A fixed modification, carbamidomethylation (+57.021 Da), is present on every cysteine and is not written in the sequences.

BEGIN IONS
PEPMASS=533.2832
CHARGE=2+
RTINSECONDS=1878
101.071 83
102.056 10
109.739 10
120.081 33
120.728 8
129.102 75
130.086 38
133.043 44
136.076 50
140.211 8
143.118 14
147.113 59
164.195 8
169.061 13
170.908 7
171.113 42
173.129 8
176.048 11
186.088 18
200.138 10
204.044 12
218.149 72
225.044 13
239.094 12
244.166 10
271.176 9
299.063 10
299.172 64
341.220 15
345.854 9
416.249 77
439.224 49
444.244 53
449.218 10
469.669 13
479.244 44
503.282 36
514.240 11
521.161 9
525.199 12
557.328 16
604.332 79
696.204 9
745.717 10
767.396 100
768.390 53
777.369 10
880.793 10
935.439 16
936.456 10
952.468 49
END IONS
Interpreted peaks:
767.40: y7
101.07: Q immonium
604.33: y6
416.25: y4
129.10: y1-H2O
218.15: y2
299.17: b3
147.11: y1
136.08: Y immonium
952.47: y9
439.22: y8-H2O²⁺
171.11: b2
130.09: y1-NH3
503.28: y5
186.09: internal GQ
935.44: y9-NH3
143.12: a2
200.14: y2-H2O
271.18: a3
Possible sequences: {"LGQYTSPTAK": "high, 99%"}
Formula: C47H76N12O16
Share of listed intensity explained: 65%
Residues whose order the peaks leave open: P7-T8

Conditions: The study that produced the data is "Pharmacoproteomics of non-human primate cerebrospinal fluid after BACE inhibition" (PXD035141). This one is from Macaca mulatta. Sample details: material: cerebrospinal fluid. enzyme=trypsin. MS2 spectra: HCD, acquired on Q Exactive.